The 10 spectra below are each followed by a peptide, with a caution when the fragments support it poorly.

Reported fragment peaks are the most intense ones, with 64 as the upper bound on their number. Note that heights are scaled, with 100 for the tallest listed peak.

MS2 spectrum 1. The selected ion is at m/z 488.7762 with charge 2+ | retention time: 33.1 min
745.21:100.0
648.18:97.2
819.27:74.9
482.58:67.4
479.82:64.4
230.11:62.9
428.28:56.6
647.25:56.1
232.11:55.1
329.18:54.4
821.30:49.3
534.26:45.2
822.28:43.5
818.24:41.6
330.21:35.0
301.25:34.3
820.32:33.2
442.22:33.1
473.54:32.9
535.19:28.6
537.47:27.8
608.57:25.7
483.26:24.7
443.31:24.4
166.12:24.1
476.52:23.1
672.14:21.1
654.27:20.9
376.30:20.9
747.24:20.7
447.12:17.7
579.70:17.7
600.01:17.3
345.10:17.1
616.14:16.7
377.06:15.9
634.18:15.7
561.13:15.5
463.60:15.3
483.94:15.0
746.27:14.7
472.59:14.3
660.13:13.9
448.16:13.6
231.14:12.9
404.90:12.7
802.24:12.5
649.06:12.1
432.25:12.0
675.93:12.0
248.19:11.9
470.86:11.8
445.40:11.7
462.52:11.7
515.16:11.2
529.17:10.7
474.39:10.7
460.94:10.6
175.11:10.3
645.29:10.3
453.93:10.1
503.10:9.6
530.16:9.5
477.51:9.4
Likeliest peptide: (+229.16)-M(+15.99)ATVGPR
Conf.: 0.50
Not ruled out: (+229.16)-M(+15.99)ASGLPR (prob. 0.05)
More than one sequence is compatible with the scan.
Observed mass: 975.538 Da
Fragment assignments under the best match: y1 = 175.11, y3 = 329.18, y4 = 428.28, y5 = 529.17, b4 = 648.18, b6 = 802.24, precursor-H2O^2 = 479.82, b4 13C = 649.06

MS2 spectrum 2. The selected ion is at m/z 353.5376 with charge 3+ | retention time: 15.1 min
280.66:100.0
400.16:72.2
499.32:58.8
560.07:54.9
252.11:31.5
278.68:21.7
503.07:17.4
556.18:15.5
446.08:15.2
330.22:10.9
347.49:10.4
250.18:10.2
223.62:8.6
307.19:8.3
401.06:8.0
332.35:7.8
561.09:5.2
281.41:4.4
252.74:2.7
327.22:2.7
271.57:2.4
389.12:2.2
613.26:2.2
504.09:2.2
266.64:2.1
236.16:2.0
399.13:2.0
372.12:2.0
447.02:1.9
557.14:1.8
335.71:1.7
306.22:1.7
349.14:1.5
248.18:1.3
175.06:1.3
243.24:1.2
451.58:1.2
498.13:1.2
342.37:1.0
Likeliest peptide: (+229.16)-LC(+57.02)GVGPAR
Conf.: 0.45
Observed mass: 1057.591 Da
Fragment assignments: y4 = 400.16, y5 = 499.32, y5^2 = 250.18, y6 = 556.18, y6^2 = 278.68, b2 = 503.07, b2^2 = 252.11, b3 = 560.07, b3^2 = 280.66, b4^2 = 330.22, precursor-H2O^3 = 347.49, y4 13C = 401.06, b2 13C = 504.09, y6 13C = 557.14, b3 13C = 561.09

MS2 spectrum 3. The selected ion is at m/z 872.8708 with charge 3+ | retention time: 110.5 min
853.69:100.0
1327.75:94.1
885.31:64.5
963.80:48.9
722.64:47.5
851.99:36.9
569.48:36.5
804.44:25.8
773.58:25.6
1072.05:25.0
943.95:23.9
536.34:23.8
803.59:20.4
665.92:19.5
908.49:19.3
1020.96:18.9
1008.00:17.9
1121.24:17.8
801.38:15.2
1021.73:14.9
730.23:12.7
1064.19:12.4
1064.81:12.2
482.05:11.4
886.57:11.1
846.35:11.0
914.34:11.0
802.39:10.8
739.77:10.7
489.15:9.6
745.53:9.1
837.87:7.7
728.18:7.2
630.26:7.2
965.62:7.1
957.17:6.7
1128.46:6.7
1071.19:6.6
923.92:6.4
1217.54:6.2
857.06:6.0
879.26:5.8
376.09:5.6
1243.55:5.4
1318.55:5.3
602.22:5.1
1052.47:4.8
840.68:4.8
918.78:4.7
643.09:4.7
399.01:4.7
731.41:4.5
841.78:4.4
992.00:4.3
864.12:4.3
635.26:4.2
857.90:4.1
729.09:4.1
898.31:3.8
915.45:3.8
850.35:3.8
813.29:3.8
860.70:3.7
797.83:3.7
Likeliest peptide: (+229.16)-K(+229.16)TGLSSEQTVNVLAQILK(+229.16)
Conf.: 0.85
Calculated monoisotopic mass: 2615.5830 Da
Observed mass: 2615.591 Da
Residues the ladder does not order: K1-Q8, T9-V12
Fragment assignments: y1 = 376.09, y2 = 489.15, y3 = 602.22, y4 = 730.23, y5 = 801.38, y6 = 914.34, y10 = 1327.75, b12^2 = 851.99, b13^2 = 908.49, b14^2 = 943.95, b15^2 = 1008.00, b16^2 = 1064.81, b17^2 = 1121.24, b10^2 or b3 = 745.53, y4 13C = 731.41, y6 13C = 915.45

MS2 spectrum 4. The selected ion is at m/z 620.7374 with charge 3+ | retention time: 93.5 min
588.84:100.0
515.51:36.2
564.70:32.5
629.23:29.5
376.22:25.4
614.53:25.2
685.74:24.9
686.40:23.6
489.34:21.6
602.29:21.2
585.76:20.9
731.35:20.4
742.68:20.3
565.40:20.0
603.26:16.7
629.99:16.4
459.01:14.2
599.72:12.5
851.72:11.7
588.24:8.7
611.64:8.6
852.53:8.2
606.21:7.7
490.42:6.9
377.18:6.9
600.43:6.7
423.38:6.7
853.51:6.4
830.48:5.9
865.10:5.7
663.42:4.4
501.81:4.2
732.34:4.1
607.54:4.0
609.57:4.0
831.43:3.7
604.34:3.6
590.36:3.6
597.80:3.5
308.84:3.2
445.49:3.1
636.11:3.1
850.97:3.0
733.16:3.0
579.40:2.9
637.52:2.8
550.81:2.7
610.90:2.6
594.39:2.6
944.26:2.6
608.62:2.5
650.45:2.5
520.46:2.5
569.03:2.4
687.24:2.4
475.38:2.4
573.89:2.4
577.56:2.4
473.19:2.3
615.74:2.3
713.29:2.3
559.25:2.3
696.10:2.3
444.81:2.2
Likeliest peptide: (+229.16)-MELNILK(+229.16)ALK(+229.16)
Conf.: 0.75
Observed mass: 1859.190 Da
Fragment assignments: y1 = 376.22, y2 = 489.34, y5^2 = 515.51, y7^2 = 629.23, b5 = 830.48, b8^2 or y8^2 = 686.40, y1 13C = 377.18, b5 13C = 831.43

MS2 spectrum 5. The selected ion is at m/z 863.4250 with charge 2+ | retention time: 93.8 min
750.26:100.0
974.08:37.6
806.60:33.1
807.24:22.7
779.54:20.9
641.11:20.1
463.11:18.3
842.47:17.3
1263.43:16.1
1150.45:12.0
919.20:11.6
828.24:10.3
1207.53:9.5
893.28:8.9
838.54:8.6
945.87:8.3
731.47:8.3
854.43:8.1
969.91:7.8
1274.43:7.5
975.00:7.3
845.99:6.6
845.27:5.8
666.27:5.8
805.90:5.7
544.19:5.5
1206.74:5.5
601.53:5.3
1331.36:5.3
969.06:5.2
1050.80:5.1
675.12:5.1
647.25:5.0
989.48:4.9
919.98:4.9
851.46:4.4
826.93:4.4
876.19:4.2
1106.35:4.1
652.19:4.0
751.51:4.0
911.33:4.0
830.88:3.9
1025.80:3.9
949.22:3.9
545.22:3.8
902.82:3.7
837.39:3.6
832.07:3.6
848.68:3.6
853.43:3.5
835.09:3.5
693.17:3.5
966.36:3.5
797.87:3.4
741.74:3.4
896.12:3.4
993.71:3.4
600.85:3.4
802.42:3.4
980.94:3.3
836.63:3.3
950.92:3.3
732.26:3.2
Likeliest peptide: (+42.01)-ALPAGPADAIC(+57.02)ALC(+57.02)QR
Conf.: 0.90
Calculated monoisotopic mass: 1724.8338 Da
Observed mass: 1724.835 Da
Residues the ladder does not order: A1-L2, P3-G5, P6-A7, D8-I10, C14-R16
Fragment assignments: y3 = 463.11, y5 = 647.25, y6 = 807.24, y9 = 1106.35, y11 = 1274.43, y14^2 = 750.26, b10 = 919.20, b12 = 1150.45, b13 = 1263.43, y15^2 or b9 = 806.60, precursor-H2O^2 = 854.43

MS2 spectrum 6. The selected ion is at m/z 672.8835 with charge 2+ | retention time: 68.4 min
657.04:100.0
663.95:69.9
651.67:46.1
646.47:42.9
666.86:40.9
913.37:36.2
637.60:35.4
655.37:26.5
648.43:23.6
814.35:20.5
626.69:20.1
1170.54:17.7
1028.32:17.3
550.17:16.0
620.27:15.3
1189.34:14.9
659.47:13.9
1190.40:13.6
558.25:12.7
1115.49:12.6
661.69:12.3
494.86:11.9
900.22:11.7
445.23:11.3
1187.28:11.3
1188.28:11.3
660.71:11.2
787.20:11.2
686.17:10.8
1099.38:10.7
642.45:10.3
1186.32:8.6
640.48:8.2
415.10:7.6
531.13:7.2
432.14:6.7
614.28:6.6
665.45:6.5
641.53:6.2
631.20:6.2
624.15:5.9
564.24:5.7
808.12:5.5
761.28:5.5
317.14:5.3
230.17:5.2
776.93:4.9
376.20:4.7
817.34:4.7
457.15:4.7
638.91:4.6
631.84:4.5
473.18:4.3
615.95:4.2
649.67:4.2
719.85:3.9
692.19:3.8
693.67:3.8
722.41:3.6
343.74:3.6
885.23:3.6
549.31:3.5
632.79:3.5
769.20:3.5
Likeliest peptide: (+229.16)-SQLQQVWAR
Conf.: 0.99
Calculated monoisotopic mass: 1343.7513 Da
Observed mass: 1343.752 Da
Residues the ladder does not order: none
Fragment assignments: y3 = 432.14, y4 = 531.13, y5 = 659.47, y6 = 787.20, y7 = 900.22, y8 = 1028.32, b1 = 317.14, b2 = 445.23, b3 = 558.25, b4 = 686.17, b5 = 814.35, b6 = 913.37, b7 = 1099.38, b8 = 1170.54, y3-NH3 = 415.10, precursor-H2O^2 = 663.95

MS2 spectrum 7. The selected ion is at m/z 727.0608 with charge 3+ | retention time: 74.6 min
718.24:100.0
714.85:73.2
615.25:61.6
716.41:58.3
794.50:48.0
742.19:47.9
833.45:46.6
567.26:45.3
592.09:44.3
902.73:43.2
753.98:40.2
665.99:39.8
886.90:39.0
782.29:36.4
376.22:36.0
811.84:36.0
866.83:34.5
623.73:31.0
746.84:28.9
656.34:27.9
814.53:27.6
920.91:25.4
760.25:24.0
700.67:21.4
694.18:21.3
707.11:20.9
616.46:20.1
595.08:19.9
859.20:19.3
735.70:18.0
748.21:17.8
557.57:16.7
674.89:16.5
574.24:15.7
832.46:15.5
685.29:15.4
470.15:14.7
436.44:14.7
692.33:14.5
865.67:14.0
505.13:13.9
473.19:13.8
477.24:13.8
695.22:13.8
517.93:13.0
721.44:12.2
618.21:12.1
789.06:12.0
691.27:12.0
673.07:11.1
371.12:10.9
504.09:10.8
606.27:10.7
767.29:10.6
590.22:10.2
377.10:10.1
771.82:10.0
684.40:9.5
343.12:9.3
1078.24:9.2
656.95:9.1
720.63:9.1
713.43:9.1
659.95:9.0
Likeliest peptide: (+229.16)-ENLNDMSVVVTGVDTK(+229.16)
Conf.: 0.90
Calculated monoisotopic mass: 2178.1608 Da
Observed mass: 2178.161 Da
Residues the ladder does not order: E1-N2, L3-V8
Fragment assignments: y1 = 376.22, y2 = 477.24, y3 = 592.09, y4 = 691.27, y5 = 748.21, b2 = 473.19, b8^2 = 567.26, b10^2 = 665.99, b11^2 = 716.41, b13^2 = 794.50, b15^2 = 902.73, y6-NH3 = 832.46, y3-H2O or y9^2 = 574.24, y1 13C = 377.10

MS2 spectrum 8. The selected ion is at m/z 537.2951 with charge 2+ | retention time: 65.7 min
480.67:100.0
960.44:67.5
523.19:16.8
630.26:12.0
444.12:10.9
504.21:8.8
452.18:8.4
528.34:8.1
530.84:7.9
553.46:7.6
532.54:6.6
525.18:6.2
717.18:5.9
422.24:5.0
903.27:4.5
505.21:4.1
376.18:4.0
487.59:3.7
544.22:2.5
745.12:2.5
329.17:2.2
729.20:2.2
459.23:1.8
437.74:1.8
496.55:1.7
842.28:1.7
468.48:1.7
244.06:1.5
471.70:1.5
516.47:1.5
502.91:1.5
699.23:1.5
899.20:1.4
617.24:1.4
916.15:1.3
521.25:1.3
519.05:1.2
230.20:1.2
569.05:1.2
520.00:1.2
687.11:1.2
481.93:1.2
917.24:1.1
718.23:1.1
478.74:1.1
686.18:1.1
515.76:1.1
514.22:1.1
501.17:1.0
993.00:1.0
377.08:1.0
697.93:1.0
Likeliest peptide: unknown
Observed mass: 1072.576 Da

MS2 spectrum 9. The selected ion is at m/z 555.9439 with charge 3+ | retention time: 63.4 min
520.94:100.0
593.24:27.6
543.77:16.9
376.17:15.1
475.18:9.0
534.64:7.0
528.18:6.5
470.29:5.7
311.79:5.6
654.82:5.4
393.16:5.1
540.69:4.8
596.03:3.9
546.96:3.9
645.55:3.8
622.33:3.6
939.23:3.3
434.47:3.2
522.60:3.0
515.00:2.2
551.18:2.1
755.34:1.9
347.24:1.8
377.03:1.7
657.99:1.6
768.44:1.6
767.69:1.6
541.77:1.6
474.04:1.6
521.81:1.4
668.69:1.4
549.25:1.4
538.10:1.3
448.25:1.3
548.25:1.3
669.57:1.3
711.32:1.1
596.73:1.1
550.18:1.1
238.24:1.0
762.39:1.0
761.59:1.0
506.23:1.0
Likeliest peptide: none found
Observed mass: 1664.810 Da

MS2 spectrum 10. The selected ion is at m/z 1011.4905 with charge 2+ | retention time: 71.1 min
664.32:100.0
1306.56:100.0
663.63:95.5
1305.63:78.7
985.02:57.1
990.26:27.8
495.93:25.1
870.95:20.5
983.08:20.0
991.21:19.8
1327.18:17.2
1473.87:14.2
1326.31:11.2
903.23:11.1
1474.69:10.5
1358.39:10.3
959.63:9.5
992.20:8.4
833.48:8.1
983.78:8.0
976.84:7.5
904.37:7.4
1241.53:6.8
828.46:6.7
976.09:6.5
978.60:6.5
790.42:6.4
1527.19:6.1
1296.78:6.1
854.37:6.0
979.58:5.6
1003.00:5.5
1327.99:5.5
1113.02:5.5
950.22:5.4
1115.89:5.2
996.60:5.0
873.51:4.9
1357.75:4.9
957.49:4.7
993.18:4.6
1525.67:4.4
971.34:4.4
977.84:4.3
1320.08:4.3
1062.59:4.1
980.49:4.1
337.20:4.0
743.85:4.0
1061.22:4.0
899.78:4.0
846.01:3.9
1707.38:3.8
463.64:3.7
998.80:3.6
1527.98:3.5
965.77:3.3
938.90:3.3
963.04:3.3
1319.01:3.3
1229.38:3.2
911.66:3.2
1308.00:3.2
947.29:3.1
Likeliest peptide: no peptide assigned
Observed mass: 2020.966 Da

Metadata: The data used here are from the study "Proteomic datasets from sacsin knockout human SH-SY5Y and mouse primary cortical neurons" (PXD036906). The sample was prepared from Mus musculus. The protease used was trypsin. The data were collected using CID fragmentation. Fragment m/z values are accurate only to about 0.5.